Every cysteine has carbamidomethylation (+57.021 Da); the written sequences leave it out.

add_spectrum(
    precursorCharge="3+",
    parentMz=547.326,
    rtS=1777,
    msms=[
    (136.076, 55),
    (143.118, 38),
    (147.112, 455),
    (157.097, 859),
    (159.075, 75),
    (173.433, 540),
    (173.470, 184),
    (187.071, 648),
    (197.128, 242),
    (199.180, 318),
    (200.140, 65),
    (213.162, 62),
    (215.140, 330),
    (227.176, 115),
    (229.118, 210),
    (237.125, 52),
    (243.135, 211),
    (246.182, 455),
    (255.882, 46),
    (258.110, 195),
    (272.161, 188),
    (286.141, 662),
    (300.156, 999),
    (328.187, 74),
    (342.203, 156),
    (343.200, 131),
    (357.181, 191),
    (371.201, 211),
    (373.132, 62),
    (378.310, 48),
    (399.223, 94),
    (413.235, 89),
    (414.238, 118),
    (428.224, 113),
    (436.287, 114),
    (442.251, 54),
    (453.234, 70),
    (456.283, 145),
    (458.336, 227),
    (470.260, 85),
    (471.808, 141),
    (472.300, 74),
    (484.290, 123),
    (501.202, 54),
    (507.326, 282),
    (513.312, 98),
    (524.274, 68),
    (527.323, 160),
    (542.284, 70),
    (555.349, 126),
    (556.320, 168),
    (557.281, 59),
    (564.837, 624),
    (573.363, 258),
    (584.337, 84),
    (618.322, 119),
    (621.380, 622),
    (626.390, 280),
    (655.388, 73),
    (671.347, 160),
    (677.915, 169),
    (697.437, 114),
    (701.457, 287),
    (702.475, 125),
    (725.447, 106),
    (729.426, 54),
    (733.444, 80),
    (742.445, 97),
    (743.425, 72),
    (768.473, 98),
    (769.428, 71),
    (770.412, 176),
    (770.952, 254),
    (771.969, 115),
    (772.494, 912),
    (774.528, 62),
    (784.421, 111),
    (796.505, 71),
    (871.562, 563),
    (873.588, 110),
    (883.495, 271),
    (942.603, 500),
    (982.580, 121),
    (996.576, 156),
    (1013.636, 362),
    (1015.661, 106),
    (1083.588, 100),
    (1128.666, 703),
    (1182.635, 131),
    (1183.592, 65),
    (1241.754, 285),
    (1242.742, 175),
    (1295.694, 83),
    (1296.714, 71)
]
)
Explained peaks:
mz,ion
300.156,int. GEI
772.494,y7
157.097,b2
1128.666,y11
286.141,b3
187.071,int. GE
564.837,y11(2+)
621.380,y12(2+)
871.562,y8
942.603,y9
147.112,y1
246.182,y2
1013.636,y10
215.140,int. EI-CO
199.180,int. II-CO
701.457,y6
1241.754,y12
507.326,y10(2+)
573.363,y5
770.952,y15(2+)
458.336,y4
243.135,int. EI
229.118,int. ID
258.110,int. DAA
357.181,int. DAAV
677.915,y13(2+)
556.320,y11-NH3(2+)
342.203,int. IID
456.283,int. KDVI
471.808,y9(2+)
1182.635,b12
343.200,int. KDV
555.349,y5-H2O
414.238,int. VAKD
227.176,int. II
436.287,y8(2+)
742.445,y14(2+)
399.223,b4
733.444,y14-H2O(2+)
328.187,int. DVI
200.140,int. AK
213.162,int. VI
Rank 1: VGEIIDAAVAKDVIVK
Chance of being right: 0.99
Molecular formula: C74H130N18O23
Calculated mass: 1638.9556 Da
Backbone bonds with an ion: 14 of 15
Taxon: Fusobacterium nucleatum
Residues the ladder does not order: V13-I14

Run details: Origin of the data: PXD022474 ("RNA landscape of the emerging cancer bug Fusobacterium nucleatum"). The sample under study is from Fusobacterium nucleatum subsp. nucleatum ATCC 23726. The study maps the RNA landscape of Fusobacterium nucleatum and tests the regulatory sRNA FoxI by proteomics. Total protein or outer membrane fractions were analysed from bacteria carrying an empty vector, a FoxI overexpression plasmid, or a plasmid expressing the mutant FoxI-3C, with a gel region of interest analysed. Conditions of this sample: strain: ATCC 23726. Peptides were produced with trypsin as the protease. Setup: Orbitrap Fusion, HCD.